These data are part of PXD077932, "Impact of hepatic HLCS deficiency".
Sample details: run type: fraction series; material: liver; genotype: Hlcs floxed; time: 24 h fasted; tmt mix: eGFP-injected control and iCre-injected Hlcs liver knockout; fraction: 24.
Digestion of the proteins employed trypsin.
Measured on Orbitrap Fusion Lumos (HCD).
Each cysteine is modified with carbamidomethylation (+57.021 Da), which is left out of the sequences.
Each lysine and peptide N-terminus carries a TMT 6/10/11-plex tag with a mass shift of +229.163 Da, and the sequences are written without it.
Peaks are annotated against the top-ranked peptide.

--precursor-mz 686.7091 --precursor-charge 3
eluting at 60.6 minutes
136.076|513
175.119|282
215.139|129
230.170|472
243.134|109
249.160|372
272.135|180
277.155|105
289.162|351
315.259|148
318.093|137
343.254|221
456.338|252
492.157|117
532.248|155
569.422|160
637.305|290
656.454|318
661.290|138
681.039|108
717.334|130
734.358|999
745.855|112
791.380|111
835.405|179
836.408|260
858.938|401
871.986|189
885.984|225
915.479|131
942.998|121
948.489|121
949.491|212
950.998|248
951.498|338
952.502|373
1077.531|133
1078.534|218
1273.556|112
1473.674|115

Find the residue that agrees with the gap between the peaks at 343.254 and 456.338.
The difference is 113.084, which corresponds to leucine or isoleucine (L/I), residue mass 113.084.

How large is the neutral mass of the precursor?
That works out to 2057.105 Da: (m/z − 1.00728) × 3.

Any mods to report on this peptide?
Modifications to report: none.

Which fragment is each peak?
175.12 = y1 +R, 289.16 = y2 +N, 532.25 = y5 +GGE, 661.29 = y6 +E, 343.25 = b1 +I, 456.34 = b2 +L, 569.42 = b3 +I, 656.45 = b4 +S, 272.14 = y2-17, 315.26 = a1, 681.04 = precursor-17^3+, 230.17 = whole tag

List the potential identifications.
1. ILISLATGNREEGGENR: 0.99

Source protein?
Annexin A6 (Anxa6, P14824), residues 500 to 516 (other genes whose proteins hold it: 1).

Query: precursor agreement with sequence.
By calculation the m/z is 686.7096, which means an error of -0.7 ppm.

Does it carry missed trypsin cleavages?
The sequence shows 1: after R10.

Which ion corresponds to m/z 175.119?
At m/z 175.119 the ion is y1, which denotes the last residue (R), charge 1+.